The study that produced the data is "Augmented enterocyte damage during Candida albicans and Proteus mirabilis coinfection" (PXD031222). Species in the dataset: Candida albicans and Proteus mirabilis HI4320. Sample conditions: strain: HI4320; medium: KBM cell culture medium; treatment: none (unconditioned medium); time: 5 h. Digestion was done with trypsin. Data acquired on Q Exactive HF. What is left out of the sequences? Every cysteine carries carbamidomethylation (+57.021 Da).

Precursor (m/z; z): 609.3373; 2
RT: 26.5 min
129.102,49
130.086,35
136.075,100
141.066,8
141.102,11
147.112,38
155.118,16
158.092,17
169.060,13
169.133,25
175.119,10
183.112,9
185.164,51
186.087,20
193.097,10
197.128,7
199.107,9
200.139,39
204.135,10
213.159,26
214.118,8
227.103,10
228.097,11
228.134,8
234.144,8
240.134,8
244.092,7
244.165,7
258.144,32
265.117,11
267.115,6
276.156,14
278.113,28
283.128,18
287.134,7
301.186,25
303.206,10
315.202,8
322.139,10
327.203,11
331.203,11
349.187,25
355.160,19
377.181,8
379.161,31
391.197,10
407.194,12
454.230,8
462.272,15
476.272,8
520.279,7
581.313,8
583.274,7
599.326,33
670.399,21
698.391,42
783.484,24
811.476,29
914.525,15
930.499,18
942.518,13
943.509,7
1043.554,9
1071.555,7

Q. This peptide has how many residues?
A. Its length is 11 residues.

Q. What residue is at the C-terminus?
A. That is lysine (K).

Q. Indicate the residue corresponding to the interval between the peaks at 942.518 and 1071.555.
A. Taking the difference yields 129.037, in agreement with glutamate (E), residue mass 129.043.

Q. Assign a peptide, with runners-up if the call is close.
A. RGVANTVLMEK
Probability correct: 99%

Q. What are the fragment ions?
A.
  129.102 y1-H2O
  130.086 y1-NH3
  147.112 y1
  228.134 GVA internal
  258.144 y2-H2O
  276.156 y2
  287.134 ANT internal
  407.194 y3
  520.279 y4
  581.313 b6-H2O
  599.326 b6
  670.399 a7
  698.391 b7
  783.484 a8
  811.476 b8
  914.525 a9
  942.518 b9
  1043.554 y10-H2O
  1071.555 b10

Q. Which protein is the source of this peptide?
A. phosphoenolpyruvate--glycerone phosphotransferase (dhaK, B4EW90, Proteus mirabilis), residues 148 to 158.

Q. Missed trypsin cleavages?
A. 1; cleavage was missed after R1.

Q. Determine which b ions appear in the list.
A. b6, b7, b8, b9 and b10.

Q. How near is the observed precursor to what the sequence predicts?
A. The calculated m/z comes out at 609.3372, for an error of +0.2 ppm.